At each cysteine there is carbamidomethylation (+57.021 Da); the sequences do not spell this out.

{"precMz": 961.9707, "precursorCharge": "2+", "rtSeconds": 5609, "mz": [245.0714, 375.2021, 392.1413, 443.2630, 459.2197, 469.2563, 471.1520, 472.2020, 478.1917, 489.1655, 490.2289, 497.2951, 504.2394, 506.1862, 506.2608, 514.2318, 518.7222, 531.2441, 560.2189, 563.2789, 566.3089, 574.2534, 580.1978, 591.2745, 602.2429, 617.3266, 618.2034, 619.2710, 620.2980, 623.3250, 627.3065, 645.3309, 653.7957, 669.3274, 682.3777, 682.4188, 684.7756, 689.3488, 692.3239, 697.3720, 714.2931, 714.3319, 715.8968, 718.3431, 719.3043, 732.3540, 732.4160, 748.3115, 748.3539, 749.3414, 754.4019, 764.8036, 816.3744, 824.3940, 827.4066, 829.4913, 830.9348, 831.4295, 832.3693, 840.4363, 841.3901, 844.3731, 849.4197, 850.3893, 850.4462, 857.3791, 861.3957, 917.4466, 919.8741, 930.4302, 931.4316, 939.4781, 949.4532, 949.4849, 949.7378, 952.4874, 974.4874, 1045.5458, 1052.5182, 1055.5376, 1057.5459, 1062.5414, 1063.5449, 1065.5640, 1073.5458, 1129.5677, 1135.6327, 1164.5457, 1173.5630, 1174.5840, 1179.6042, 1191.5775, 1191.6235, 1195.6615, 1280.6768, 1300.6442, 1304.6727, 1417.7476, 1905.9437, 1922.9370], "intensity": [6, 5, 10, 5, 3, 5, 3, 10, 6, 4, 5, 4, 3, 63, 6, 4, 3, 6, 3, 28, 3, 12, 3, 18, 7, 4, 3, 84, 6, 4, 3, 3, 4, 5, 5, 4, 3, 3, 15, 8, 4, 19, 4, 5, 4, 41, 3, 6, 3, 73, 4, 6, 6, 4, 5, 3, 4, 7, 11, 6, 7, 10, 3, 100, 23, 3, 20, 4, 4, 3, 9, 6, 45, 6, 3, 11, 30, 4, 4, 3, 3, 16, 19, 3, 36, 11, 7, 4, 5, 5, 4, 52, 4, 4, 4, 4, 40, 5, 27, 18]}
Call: DEFNIIELVTGEGNSSAK
Confidence: confident
Molecular formula: C82H131N21O32; Calculated monoisotopic mass: 1921.9269 Da; Precursor mass error: -0.0 ppm; Intensity explained: 70%; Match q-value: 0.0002; From protein: Nucleoplasmin core domain-containing protein (npm2b, A0A8C2JID4); Neutral mass: 1921.927 Da
Ions assigned: 375.20: internal FNI, 392.14: b3, 478.19: a4, 489.17: b4-NH3, 506.19: b4, 506.26: y5, 563.28: y6, 591.27: a5, 602.24: b5-NH3, 619.27: b5, 692.32: y7, 714.33: b6-H2O, 732.35: b6, 749.34: y8, 830.93: y16-H2O 2+, 831.43: y16-NH3 2+, 832.37: y9-H2O, 844.37: b7-NH3, 850.39: y9, 861.40: b7, 931.43: y10-H2O, 949.45: y10, 974.49: b8, 1055.54: b9-H2O, 1062.54: y11, 1063.54: y11 isotope, 1073.55: b9, 1173.56: y12-H2O, 1174.58: b10, 1191.58: y12, 1304.67: y13, 1417.75: y14, 1922.94: prec

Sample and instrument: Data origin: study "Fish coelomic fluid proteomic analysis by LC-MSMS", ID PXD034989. Digested with trypsin. The peptides were measured on timsTOF Pro.